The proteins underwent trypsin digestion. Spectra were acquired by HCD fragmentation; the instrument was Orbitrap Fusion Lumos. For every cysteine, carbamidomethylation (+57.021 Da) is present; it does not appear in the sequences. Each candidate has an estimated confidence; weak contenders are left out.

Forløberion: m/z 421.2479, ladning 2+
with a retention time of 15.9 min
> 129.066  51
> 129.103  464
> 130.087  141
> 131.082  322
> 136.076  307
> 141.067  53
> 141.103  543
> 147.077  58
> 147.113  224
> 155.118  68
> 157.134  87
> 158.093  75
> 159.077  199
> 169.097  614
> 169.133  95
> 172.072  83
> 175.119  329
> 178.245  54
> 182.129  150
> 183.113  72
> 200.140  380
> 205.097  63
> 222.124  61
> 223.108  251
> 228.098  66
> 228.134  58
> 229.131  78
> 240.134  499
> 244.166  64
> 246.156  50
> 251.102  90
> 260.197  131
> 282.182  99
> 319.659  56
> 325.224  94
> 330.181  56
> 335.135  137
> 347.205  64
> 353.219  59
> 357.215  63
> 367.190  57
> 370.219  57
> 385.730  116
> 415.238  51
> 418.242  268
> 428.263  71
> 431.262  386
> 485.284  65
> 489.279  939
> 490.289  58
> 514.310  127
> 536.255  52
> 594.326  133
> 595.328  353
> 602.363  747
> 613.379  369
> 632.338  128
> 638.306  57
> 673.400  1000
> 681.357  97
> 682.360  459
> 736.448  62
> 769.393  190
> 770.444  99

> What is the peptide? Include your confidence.
APAIAATAR, 99%

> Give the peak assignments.
y1+ +R	175.119
y2+ +A	246.156
y3+ +T	347.205
y4+ +A	418.242
y5+ +A	489.279
y6+ +I	602.363
y7+ +A	673.400
y8++ +P	385.730
b2+ +AP	169.097
b3+ +A	240.134
b4+ +I	353.219
y1-NH3+	158.093
y2-NH3+	229.131
y3-NH3+	330.181
b3-H2O+	222.124
a2+	141.103
a4+	325.224
PAI internal	282.182
IAAT internal	357.215

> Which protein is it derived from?
Dihydroorotate dehydrogenase B (NAD(+)), electron transfer subunit (pyrK, Q2RGL9), residues 25 to 33; number of other genes with the same peptide: 2.

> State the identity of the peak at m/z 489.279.
m/z 489.279 is identified as y5+, representing the last 5 residues (AATAR), charge 1+.

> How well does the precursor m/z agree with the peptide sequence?
Calculated m/z 421.2482 implies an error of -0.6 ppm.

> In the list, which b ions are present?
b2, b3 and b4.